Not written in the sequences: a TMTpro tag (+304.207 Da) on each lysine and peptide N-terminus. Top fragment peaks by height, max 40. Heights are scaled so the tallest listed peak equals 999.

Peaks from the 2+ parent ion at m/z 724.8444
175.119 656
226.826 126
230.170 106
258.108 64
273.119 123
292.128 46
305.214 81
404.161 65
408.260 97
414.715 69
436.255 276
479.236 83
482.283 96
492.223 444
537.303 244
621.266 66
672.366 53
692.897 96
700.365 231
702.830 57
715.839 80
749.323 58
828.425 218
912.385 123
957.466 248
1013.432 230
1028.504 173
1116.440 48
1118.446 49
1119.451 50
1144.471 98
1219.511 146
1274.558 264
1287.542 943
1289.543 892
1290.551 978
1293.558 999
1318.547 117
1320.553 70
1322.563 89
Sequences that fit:
1. MTYQEAMDR [99%]
PTMs: only the fixed ones
Formula: C54[13C]7H98N14[15N]2O20S2
Calculated monoisotopic mass: 1447.6760 Da
Error: -1.2 ppm
Bond coverage: 7 of 8
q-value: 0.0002
Source protein: Aspartate--tRNA(Asp/Asn) ligase (aspS, Q6MI59)
Location: 315-323
Stretches of unproven order: M7-D8
Peak labels:
y1 175.119
y4 492.223
y5 621.266
y6 749.323
y7 912.385
y8 1013.432
b1 436.255
b2 537.303
b3 700.365
b4 828.425
b5 957.466
b6 1028.504
b8 1274.558
y2-17 273.119
y3-17 404.161
a1 408.260
a3 672.366
prec-18^2+ 715.839
QE internal 258.108
YQ internal 292.128
whole tag 305.214

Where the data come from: The sample under study is from Bdellovibrio bacteriovorus HD100. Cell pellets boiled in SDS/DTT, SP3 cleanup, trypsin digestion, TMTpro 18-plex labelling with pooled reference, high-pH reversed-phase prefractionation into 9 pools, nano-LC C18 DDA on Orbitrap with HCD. The sample: strain: HD100 and K-12 MG1655; material: cell pellet; genotype: wild type; medium: Ca/HEPES buffer. Proteolysis was carried out with trypsin. Instrument used: Orbitrap Fusion Lumos.